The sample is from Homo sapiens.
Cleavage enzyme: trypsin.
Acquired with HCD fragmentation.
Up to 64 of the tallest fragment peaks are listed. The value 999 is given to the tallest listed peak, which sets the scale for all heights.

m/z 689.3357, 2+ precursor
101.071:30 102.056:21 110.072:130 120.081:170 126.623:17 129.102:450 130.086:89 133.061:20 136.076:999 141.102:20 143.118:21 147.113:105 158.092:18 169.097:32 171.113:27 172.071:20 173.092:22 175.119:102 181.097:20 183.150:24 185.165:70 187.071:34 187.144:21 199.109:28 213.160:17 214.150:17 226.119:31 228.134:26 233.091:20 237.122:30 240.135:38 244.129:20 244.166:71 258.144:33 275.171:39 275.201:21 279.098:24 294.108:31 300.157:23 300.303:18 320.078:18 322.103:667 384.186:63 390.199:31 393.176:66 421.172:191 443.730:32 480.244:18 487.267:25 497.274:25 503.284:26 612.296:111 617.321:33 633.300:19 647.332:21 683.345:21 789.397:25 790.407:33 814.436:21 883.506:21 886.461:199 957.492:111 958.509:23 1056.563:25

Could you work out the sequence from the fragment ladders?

With m/z 689.3357 and charge 2+, the precursor has a neutral mass of 1376.657 Da.

Start at 19.018 (water plus a proton) and follow the y series from the C-terminus:
y1 147.113: +128.095 = K
y2 275.171: +128.058 = Q
y3 390.199: +115.028 = D
y4 503.284: +113.085 = L/I
y5 617.321: +114.037 = N
y7 789.397: +172.076 = a gap that could be A + T
y8 886.461: +97.064 = P
y9 957.492: +71.031 = A
y10 1056.563: +99.071 = V
Last y ion to MH+: 321.10 = unidentified residues

The b-ion series, read from the N-terminus, with a start of 1.007 (one proton):
b 322.103: +321.096 = unidentified residues
b 421.172: +99.069 = V

Combined: {321.096}VAP{172.076}NLDQK. These steps give only the mass of each gap. I and L are not distinguished.

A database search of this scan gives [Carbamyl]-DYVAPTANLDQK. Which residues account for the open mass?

Gap 321.096 -> [Carbamyl]-DY (321.096)
Gap 172.076 -> TA (172.085)
Calculated mass 1376.657 Da; observed 1376.657 Da.

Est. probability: 0.99
Peak assignments: 101.071 -> imm Q, 129.102 -> y1-H2O, 130.086 -> y1-NH3, 136.076 -> imm Y, 141.102 -> AP-CO internal, 143.118 -> VA-CO internal, 147.113 -> y1, 169.097 -> AP internal, 171.113 -> VA internal, 173.092 -> TA internal, 181.097 -> PT-H2O internal, 199.109 -> PT internal, 228.134 -> NL internal, 258.144 -> y2-NH3, 275.171 -> y2, 294.108 -> a2, 322.103 -> b2, 384.186 -> PTAN internal, 390.199 -> y3, 393.176 -> a3, 421.172 -> b3, 443.730 -> y8^2, 497.274 -> PTANL internal, 503.284 -> y4, 612.296 -> PTANLD internal, 617.321 -> y5, 789.397 -> y7, 886.461 -> y8, 957.492 -> y9, 1056.563 -> y10